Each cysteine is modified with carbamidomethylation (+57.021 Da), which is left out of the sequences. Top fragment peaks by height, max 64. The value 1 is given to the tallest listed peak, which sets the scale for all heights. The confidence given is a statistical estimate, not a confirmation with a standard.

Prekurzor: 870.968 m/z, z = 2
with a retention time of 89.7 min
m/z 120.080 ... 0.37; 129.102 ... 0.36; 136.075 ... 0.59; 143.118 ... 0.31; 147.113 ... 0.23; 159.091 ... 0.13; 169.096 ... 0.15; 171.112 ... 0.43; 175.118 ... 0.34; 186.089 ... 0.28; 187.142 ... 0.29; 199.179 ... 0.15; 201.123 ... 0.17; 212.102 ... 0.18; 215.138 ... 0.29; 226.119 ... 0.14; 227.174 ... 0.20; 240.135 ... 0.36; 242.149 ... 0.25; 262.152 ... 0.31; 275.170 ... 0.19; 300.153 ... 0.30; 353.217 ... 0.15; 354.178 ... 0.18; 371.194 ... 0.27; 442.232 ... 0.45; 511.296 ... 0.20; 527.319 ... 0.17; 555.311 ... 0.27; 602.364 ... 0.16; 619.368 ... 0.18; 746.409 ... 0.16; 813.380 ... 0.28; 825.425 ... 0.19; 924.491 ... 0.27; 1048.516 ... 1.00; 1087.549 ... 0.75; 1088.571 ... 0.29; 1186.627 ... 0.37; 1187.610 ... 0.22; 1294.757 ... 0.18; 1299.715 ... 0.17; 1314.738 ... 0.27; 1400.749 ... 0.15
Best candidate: GLEAALVYVENAHVAGK
Chance of being right: 0.99
PTMs: none; Chemical formula: C78H125N21O24; Matched intensity: 47%; Bonds covered: 11 of 16; Protein: Cytoskeleton-associated protein 5 (Ckap5, A0A8I6ALB1); Protein positions: 68-84; Species: Rattus norvegicus; Residues whose order the peaks leave open: G1-L2, E10-A12, H13-V14, A15-G16
Peak identities:
m/z 120.080 ... 0.37 <?>; 129.102 ... 0.36 <y1-H2O>; 136.075 ... 0.59 <Y immonium>; 143.118 ... 0.31 <a2>; 147.113 ... 0.23 <y1>; 159.091 ... 0.13 <?>; 169.096 ... 0.15 <?>; 171.112 ... 0.43 <b2>; 175.118 ... 0.34 <?>; 186.089 ... 0.28 <NA internal>; 187.142 ... 0.29 <?>; 199.179 ... 0.15 <?>; 201.123 ... 0.17 <?>; 212.102 ... 0.18 <?>; 215.138 ... 0.29 <?>; 226.119 ... 0.14 <?>; 227.174 ... 0.20 <?>; 240.135 ... 0.36 <?>; 242.149 ... 0.25 <?>; 262.152 ... 0.31 <?>; 275.170 ... 0.19 <y3>; 300.153 ... 0.30 <b3>; 353.217 ... 0.15 <?>; 354.178 ... 0.18 <?>; 371.194 ... 0.27 <b4>; 442.232 ... 0.45 <b5>; 511.296 ... 0.20 <y5>; 527.319 ... 0.17 <a6>; 555.311 ... 0.27 <b6>; 602.364 ... 0.16 <?>; 619.368 ... 0.18 <?>; 746.409 ... 0.16 <?>; 813.380 ... 0.28 <?>; 825.425 ... 0.19 <y8>; 924.491 ... 0.27 <y9>; 1048.516 ... 1.00 <?>; 1087.549 ... 0.75 <y10>; 1088.571 ... 0.29 <?>; 1186.627 ... 0.37 <y11>; 1187.610 ... 0.22 <?>; 1294.757 ... 0.18 <?>; 1299.715 ... 0.17 <y12>; 1314.738 ... 0.27 <?>; 1400.749 ... 0.15 <?>

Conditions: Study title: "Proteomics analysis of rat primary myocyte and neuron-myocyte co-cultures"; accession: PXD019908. Sample from Rattus norvegicus. The digestion used trypsin. Instrument: Q Exactive.